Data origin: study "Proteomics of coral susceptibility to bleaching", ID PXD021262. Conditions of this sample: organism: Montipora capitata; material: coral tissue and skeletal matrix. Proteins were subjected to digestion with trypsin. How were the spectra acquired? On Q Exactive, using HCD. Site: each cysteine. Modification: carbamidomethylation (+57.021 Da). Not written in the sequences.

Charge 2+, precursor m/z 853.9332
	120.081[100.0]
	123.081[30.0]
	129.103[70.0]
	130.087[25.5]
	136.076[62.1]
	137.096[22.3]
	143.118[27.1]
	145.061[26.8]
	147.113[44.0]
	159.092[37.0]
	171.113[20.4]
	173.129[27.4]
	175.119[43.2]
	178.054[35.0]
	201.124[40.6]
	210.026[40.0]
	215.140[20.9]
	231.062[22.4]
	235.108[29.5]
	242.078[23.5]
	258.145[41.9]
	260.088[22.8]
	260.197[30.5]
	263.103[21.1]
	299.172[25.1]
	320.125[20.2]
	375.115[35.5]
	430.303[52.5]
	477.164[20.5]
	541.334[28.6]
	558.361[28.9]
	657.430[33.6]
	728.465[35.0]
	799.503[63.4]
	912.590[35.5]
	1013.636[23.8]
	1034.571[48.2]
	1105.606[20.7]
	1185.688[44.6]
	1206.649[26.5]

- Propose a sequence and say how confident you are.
  1) GSDDFGDTLAAVQGLLK (99%)

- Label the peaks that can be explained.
  - 120.081: imm. F
- 129.103: y1-H2O
- 130.087: y1-NH3
- 143.118: internal AV-CO
- 145.061: b2
- 147.113: y1
- 171.113: internal AV
- 215.140: internal TL
- 231.062: internal DD
- 235.108: internal DF-CO
- 242.078: b3-H2O
- 260.088: b3
- 260.197: y2
- 263.103: internal DF
- 299.172: internal AVQ
- 320.125: internal DFG
- 375.115: b4
- 430.303: y4
- 541.334: y5-NH3
- 558.361: y5
- 657.430: y6
- 728.465: y7
- 799.503: y8
- 912.590: y9
- 1013.636: y10
- 1185.688: y12

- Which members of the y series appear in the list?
  y1, y2, y4, y5, y6, y7, y8, y9, y10 and y12.

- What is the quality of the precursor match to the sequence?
  The error is -0.3 ppm, given a calculated m/z of 853.9334.